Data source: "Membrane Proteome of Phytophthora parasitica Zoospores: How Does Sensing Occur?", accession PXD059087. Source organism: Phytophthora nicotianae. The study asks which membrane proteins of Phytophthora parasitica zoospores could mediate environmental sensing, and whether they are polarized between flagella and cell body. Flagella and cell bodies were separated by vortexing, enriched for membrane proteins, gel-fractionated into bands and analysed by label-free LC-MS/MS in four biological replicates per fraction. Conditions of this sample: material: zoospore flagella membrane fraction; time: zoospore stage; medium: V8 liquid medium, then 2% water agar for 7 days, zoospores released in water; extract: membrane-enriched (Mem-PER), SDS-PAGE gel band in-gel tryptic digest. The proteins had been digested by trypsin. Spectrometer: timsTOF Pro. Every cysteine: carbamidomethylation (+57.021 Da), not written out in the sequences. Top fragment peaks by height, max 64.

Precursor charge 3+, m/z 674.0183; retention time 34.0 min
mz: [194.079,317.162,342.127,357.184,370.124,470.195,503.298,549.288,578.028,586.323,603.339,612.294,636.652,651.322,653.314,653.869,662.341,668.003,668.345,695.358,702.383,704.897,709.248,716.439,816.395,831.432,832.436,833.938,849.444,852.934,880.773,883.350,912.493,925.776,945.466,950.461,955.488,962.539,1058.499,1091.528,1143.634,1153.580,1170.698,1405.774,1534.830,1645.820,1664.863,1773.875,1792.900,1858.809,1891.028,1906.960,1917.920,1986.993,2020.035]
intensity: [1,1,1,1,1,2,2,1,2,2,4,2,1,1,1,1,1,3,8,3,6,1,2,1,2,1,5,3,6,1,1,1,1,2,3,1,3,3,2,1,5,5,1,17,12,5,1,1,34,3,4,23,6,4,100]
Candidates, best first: {"LNEQ[Deamidated]ETVDKLFAQLNEK": "strong, 95%"}
Modifications: deamidation on Q4; Calculated mass: 2019.0161 Da; Precursor mass error: +8.4 ppm; Intensity explained: 78%; Bond coverage: 10 of 16; Neutral mass: 2019.033 Da; Order not fixed by the main ion series: T6-V7, D8-K9, Q13-K17
Annotation:
| m/z | ion |
|---|---|
| 357.18 | b3 |
| 603.34 | y10 2+ |
| 651.32 | b11-NH3 2+ |
| 668.00 | precursor-H2O 3+ |
| 668.35 | precursor-NH3 3+ |
| 695.36 | b12 2+ |
| 702.38 | y6 |
| 831.43 | y7-H2O |
| 832.44 | y14 2+ |
| 849.44 | y7 |
| 945.47 | y16-NH3 2+ |
| 962.54 | y8 |
| 1058.50 | b9 |
| 1153.58 | b10-H2O |
| 1405.77 | y12 |
| 1534.83 | y13 |
| 1645.82 | y14-H2O |
| 1792.90 | y15 |
| 1906.96 | y16 |
| 2020.04 | precursor |